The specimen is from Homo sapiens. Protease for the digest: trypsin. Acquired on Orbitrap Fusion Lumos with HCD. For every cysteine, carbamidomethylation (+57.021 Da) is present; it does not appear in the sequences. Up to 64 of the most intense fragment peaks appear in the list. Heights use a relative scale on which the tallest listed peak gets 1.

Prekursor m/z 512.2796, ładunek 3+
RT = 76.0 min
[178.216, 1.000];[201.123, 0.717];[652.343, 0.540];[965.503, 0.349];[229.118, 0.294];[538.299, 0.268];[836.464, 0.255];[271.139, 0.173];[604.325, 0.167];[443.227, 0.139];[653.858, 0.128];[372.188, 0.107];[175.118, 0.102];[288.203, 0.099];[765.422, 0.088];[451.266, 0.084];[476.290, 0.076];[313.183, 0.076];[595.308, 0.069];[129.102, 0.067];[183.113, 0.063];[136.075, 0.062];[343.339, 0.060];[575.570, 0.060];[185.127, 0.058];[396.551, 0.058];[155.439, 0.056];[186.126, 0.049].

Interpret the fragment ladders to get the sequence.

Precursor record: m/z 512.2796 | charge 3+ | neutral mass 1533.817 Da.

In the y series, reading runs from the C-terminus and begins at water plus a proton (19.018):
y1 175.118: +156.100 = R
y2 288.203: +113.085 = L/I
y3 451.266: +163.063 = Y
y4 538.299: +87.033 = S
y5 652.343: +114.044 = N
y6 765.422: +113.079 = L/I
y7 836.464: +71.042 = A
y8 965.503: +129.039 = E
Step from the last y ion to MH+: 569.32 = a gap of unknown composition

Partial sequence: (569.32 Da)EALNSYLR. I and L are not distinguished.

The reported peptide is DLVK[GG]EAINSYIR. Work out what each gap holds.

569.32 = DLVK[GG] (calculated 569.317)
Peptide mass: 1533.815 Da (calculated).

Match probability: 0.99
Labelled peaks: 175.118 (y1), 288.203 (y2), 451.266 (y3), 538.299 (y4), 652.343 (y5), 765.422 (y6), 836.464 (y7), 965.503 (y8), 604.325 (y9++), 653.858 (y10++), 229.118 (b2), 201.123 (a2), 185.127 (internal AI), 372.188 (internal K[GG]E), 443.227 (internal K[GG]EA), 136.075 (Imm-Y)